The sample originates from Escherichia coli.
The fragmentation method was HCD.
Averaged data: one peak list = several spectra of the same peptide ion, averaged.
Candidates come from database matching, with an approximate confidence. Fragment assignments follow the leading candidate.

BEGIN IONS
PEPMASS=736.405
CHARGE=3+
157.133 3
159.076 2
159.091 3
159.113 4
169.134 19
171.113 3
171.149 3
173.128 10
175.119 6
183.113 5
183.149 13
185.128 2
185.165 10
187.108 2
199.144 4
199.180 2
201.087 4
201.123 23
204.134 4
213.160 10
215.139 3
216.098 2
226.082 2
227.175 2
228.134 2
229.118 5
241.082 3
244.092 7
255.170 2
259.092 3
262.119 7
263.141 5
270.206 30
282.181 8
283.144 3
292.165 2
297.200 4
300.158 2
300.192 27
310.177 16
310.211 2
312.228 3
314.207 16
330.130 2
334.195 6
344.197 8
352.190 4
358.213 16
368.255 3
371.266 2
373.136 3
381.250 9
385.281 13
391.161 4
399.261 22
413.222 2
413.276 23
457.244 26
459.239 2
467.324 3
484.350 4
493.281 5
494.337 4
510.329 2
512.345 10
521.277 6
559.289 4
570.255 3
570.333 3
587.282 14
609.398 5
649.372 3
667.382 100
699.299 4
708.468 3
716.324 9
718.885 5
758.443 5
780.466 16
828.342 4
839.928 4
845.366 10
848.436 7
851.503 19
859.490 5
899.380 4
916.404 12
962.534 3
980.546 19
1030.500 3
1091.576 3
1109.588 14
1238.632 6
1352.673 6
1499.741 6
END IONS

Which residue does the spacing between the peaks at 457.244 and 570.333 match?
The gap comes to 113.089. The residue that fits is leucine or isoleucine (L/I), residue mass 113.084.

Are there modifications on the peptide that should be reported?
No.

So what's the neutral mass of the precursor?
Result 2206.193 Da; calc: (m/z − 1.00728) × 3.

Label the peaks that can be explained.
m/z 157.133: int. AI-CO
m/z 171.149: int. VV-CO
m/z 173.128: a2
m/z 183.113: b2-H2O
m/z 185.128: int. AI
m/z 185.165: int. LV-CO
m/z 199.144: int. VV
m/z 201.087: int. EA
m/z 201.123: b2
m/z 213.160: int. LV
m/z 216.098: int. NE-CO
m/z 226.082: int. NE-H2O
m/z 241.082: int. EE-H2O
m/z 244.092: int. NE
m/z 259.092: int. EE
m/z 262.119: int. FN
m/z 282.181: int. AIP
m/z 292.165: y2-H2O
m/z 300.192: int. SLV
m/z 310.177: y2
m/z 312.228: int. LVV
m/z 314.207: b3
m/z 330.130: int. EEA
m/z 334.195: y5++
m/z 344.197: int. PVF
m/z 358.213: int. PIF
m/z 373.136: int. NEE
m/z 385.281: a4
m/z 391.161: int. FNE
m/z 399.261: int. SLVV
m/z 413.276: b4
m/z 457.244: y3
m/z 484.350: a5
m/z 494.337: b5-H2O
m/z 512.345: b5
m/z 521.277: int. PIFY
m/z 570.333: y4
m/z 587.282: int. PVFNE
m/z 609.398: b6
m/z 667.382: y5
m/z 708.468: b7
m/z 716.324: int. PVFNEE
m/z 780.466: y6
m/z 839.928: y14-NH3++
m/z 848.436: y14++
m/z 851.503: y7
m/z 962.534: y8-H2O
m/z 980.546: y8
m/z 1091.576: y9-H2O
m/z 1109.588: y9
m/z 1238.632: y10
m/z 1352.673: y11
m/z 1499.741: y12

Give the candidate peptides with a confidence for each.
ISLVVPVFNEEEAIPIFYK 99%

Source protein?
Prophage bactoprenol glucosyl transferase homolog (yfdH, P77293), residues 3 to 21.

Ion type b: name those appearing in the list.
b2, b3, b4, b5, b6 and b7.

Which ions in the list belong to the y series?
y2, y3, y4, y5, y6, y7, y8, y9, y10, y11, y12 and y14.

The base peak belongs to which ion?
The annotation at m/z 667.382 is y5, which stands for the last 5 residues (PIFYK), charge 1+.